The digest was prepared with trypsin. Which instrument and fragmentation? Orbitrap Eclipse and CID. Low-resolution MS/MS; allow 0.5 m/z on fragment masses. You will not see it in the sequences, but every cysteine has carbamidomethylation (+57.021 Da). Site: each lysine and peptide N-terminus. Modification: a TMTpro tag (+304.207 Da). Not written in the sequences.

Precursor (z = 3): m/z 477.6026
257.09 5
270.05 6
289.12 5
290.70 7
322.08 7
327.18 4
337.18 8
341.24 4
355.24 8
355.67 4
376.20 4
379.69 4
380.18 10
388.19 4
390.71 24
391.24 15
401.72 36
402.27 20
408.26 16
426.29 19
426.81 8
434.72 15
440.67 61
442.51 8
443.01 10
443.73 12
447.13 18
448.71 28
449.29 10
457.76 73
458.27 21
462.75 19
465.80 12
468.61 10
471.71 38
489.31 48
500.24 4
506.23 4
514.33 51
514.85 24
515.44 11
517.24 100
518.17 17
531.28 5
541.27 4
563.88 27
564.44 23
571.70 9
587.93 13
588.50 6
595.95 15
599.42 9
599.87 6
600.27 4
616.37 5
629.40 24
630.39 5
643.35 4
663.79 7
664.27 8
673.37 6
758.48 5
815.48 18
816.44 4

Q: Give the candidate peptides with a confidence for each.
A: IAPGDGVDLNR, very strong

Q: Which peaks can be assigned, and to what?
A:
289.12	y2
337.18	y6^2
379.69	b5^2
402.27	y3
408.26	b6^2
457.76	b7^2
489.31	b2
500.24	y4-NH3
517.24	y4
518.17	y4+i
571.70	b9^2
616.37	y5
643.35	b4
673.37	y6
758.48	b5
815.48	b6
816.44	b6+i

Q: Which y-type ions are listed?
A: y2, y3, y4, y5 and y6.